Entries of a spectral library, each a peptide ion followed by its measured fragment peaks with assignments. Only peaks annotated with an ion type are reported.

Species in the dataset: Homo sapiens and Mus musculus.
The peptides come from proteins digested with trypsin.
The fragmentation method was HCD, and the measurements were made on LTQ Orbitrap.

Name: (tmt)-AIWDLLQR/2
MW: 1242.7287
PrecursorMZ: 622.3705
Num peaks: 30
112.087 25 R-NH3 immonium
158.092 50 y1-NH3
159.091 50 W immonium
175.119 366 y1
230.170 490 tag ion
273.212 132 a1
286.151 119 y2-NH3
301.207 294 b1
303.177 40 y2
342.202 17 internal-DLL
386.296 75 a2
399.234 42 y3-NH3
414.291 196 b2
415.197 101 internal-IWD
416.261 34 y3
512.318 37 y4-NH3
528.280 23 internal-IWDL
529.344 581 y4
572.373 23 a3
600.370 70 b3
613.365 17 p-H2O 2+
627.346 21 y5-NH3
644.371 62 y5
715.396 999 b4
800.484 43 a5
828.480 384 b5
830.449 131 y6
913.569 27 a6
941.563 111 b6
943.533 135 y7
Estimated confidence: 99%